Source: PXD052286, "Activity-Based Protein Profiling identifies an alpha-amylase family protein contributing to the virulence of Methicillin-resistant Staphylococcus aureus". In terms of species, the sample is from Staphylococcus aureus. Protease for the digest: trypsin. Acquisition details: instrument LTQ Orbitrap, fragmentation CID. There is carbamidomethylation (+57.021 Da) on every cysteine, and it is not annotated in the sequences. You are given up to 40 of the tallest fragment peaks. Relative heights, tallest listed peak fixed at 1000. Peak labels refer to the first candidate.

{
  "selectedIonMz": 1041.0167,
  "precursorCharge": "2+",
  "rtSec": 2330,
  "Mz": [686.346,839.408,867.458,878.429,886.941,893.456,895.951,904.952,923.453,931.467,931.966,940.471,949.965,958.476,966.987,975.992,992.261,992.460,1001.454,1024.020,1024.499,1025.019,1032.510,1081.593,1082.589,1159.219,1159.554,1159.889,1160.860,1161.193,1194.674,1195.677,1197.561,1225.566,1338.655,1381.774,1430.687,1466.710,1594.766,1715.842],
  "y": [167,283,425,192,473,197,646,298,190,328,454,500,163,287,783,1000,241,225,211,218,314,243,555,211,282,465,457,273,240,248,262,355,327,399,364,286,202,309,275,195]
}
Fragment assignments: 867.458 (y8), 931.467 (y17-NH3++), 931.966 (y17-NH3++ isotope), 1032.510 (precursor-NH3++), 1081.593 (y10), 1082.589 (y10 isotope), 1194.674 (y11), 1195.677 (y11 isotope)
Best hit: DSEHTMSVLTITSNVVYGK
Confidence: tentative, 60%
Competing matches: none in contention
Observed mass: 2080.019 Da